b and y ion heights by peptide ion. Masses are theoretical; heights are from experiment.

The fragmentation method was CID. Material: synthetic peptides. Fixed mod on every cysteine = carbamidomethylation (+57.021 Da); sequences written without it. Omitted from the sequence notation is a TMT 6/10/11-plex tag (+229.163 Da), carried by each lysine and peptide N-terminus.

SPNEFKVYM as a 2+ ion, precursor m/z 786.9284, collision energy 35
313.122: 0.02 (y2); 317.202: 0.26 (b1); 414.255: 0.02 (b2);
458.762: 0.02 (y5++); 528.298: 0.04 (b3); 580.305: 0.04 (y7++);
581.337: 0.68 (b6++); 628.831: 0.05 (y8++); 630.871: 0.93 (b7++);
657.341: 0.25 (b4); 712.403: 1.00 (b8++); 769.448: 0.19 (y4);
804.409: 0.07 (b5); 916.516: 0.31 (y5); 1045.559: 0.08 (y6);
1159.602: 0.04 (y7); 1161.667: 0.01 (b6); 1256.655: 0.69 (y8);
1260.735: 0.03 (b7)

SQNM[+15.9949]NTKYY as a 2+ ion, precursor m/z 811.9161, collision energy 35
317.202: 0.09 (b1); 345.145: 0.01 (y2); 445.261: 0.17 (b2);
532.768: 0.03 (y6++); 559.304: 0.16 (b3); 639.847: 0.76 (b7++);
653.819: 0.04 (y8++); 702.402: 0.37 (y3); 706.339: 0.08 (b4);
721.379: 1.00 (b8++); 820.382: 0.04 (b5); 917.493: 0.16 (y5);
921.430: 0.08 (b6); 1064.528: 0.07 (y6); 1178.571: 0.11 (y7);
1306.630: 0.08 (y8)

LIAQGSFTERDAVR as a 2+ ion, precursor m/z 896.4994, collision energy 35
343.254: 0.19 (b1); 345.224: 0.48 (y3); 456.338: 0.19 (b2);
460.251: 0.17 (y4); 527.375: 0.18 (b3); 569.286: 0.01 (y10++);
616.353: 0.19 (y5); 633.315: 0.04 (y11++); 655.434: 0.18 (b4);
666.877: 0.04 (b10++); 668.834: 0.06 (y12++); 712.456: 0.08 (b5);
724.391: 0.18 (b11++); 725.376: 0.07 (y13++); 745.395: 0.05 (y6);
759.909: 0.11 (b12++); 799.488: 0.10 (b6); 809.444: 0.41 (b13++);
846.443: 0.22 (y7); 946.556: 0.11 (b7); 993.511: 0.04 (y8);
1047.604: 0.05 (b8); 1080.543: 0.02 (y9); 1137.565: 0.08 (y10);
1176.646: 0.31 (b9); 1265.623: 0.11 (y11); 1332.747: 0.14 (b10);
1336.660: 0.05 (y12); 1447.774: 1.00 (b11); 1449.745: 0.07 (y13);
1518.811: 0.05 (b12); 1617.880: 0.42 (b13)

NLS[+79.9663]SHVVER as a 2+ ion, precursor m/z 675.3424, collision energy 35
304.162: 0.24 (y2); 344.213: 0.24 (b1); 403.230: 0.29 (y3);
447.197: 0.03 (y7++); 457.297: 0.27 (b2); 474.231: 0.12 (b6++);
502.298: 0.21 (y4); 503.740: 0.06 (y8++); 523.765: 0.03 (b7++);
588.287: 0.08 (b8++); 624.296: 0.06 (b3); 639.357: 0.43 (y5);
711.328: 0.01 (b4); 726.389: 1.00 (y6); 848.386: 0.08 (b5);
893.388: 0.13 (y7); 947.455: 0.23 (b6); 1006.472: 0.08 (y8);
1046.523: 0.11 (b7); 1175.566: 0.24 (b8)

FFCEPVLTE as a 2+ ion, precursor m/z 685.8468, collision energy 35
249.108: 0.53 (y2); 362.192: 0.32 (y3); 524.307: 0.16 (b2);
558.313: 0.63 (y5); 813.380: 0.53 (b4); 847.387: 0.11 (y7);
994.455: 0.05 (y8); 1009.501: 0.79 (b6); 1122.586: 1.00 (b7);
1223.633: 0.11 (b8)

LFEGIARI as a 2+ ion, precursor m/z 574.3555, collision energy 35
288.203: 0.02 (y2); 343.254: 0.44 (b1); 359.240: 0.03 (y3);
403.232: 0.02 (y7++); 472.324: 0.02 (y4); 490.323: 0.15 (b2);
508.808: 1.00 (b7++); 529.346: 0.58 (y5); 619.365: 0.45 (b3);
658.388: 0.09 (y6); 676.387: 0.17 (b4); 789.471: 0.32 (b5);
805.457: 0.35 (y7); 860.508: 0.20 (b6)

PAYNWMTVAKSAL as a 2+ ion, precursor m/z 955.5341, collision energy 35
398.260: 0.10 (b2); 525.315: 0.02 (y8++); 561.323: 0.13 (b3);
647.429: 0.15 (y4); 675.366: 0.20 (b4); 718.466: 0.20 (y5);
756.908: 0.04 (y11++); 792.426: 0.04 (y12++); 810.952: 0.67 (b10++);
817.534: 0.14 (y6); 854.468: 0.64 (b11++); 861.446: 0.24 (b5);
889.987: 1.00 (b12++); 918.582: 0.24 (y7); 992.486: 0.11 (b6);
1049.623: 0.21 (y8); 1093.534: 0.12 (b7); 1192.602: 0.10 (b8);
1235.702: 0.13 (y9); 1263.639: 0.12 (b9); 1349.745: 0.12 (y10);
1512.808: 0.08 (y11); 1583.845: 0.03 (y12)

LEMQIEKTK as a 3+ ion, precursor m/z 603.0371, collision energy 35
188.642: 0.05 (y1++); 343.254: 0.26 (b1); 376.276: 0.32 (y1);
417.794: 0.68 (y3++); 472.297: 0.63 (b2); 477.323: 0.37 (y2);
482.316: 0.32 (y4++); 538.858: 0.42 (y5++); 665.894: 0.47 (b7++);
668.407: 1.00 (y7++); 716.418: 0.32 (b8++); 731.396: 0.32 (b4);
732.928: 0.84 (y8++); 834.581: 0.16 (y3); 844.480: 0.21 (b5);
963.624: 0.11 (y4); 973.523: 0.32 (b6); 1076.708: 0.05 (y5)

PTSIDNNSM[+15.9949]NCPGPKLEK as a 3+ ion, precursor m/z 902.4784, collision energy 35
376.276: 0.29 (y1); 536.860: 0.14 (y5++); 613.897: 1.00 (y7++);
693.913: 0.29 (y8++); 743.414: 0.86 (b5); 857.457: 0.29 (b6);
867.968: 0.29 (y11++); 982.011: 0.71 (y13++); 1226.787: 0.43 (y7)